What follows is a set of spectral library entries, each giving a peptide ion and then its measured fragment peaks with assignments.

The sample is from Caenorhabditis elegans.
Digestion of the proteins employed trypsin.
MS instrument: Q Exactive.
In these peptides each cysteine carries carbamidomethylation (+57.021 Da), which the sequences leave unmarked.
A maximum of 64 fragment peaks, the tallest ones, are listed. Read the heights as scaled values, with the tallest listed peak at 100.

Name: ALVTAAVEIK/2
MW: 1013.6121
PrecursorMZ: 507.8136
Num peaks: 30
72.081 51 immonium V
86.097 100 immonium L/I
110.072 11
157.133 52 a2
182.081 13
185.128 44 b2
199.180 41
213.159 15 internal LV
227.175 56
281.150 34
284.195 4 b3
295.165 6
326.244 7
343.196 4 internal VTAA
371.228 3 y3-18
389.238 3 y3
406.746 1 y8-18^2+
464.285 1
472.238 3
473.257 6
488.305 1 y4
516.349 2
559.344 5 y5
571.307 1
630.381 10 y6
667.322 1
667.834 7
731.430 19 y7
830.496 11 y8
848.450 5
Probability correct: 99%

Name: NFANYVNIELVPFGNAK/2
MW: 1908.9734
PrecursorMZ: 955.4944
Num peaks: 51
136.075 4 immonium Y
143.117 2
171.113 2
200.139 3 y2-18
228.133 4 internal NI
234.124 17 a2
262.118 18 b2
278.113 4 internal NY
333.156 17 b3
349.149 4 internal ANY
357.176 3 internal NIE
377.180 3 internal NYV
389.216 8 y4
416.191 4 internal PFGN
447.198 8 b4
451.196 3
487.229 5 internal PFGNA
505.245 2
565.245 4
593.233 5 b5-17
610.261 11 b5
615.324 6
616.308 7 y6-17
633.335 100 y6
692.308 6 b6-17
709.333 3 b6
732.406 15 y7
806.343 1 b7-17
845.486 8 y8
884.431 1
901.438 2
919.437 3 b8-17
936.458 2 b8
974.528 18 y9
1017.469 1
1050.547 1
1065.500 1 b9
1087.618 8 y10
1107.585 1
1117.555 2
1127.062 1
1184.628 3 y11-17
1194.613 4
1201.659 19 y11
1300.728 13 y12
1311.685 1
1463.782 3 y13
1464.789 4 y13 isotope
1577.833 4 y14
1648.855 1 y15
1649.879 1
Probability correct: 99%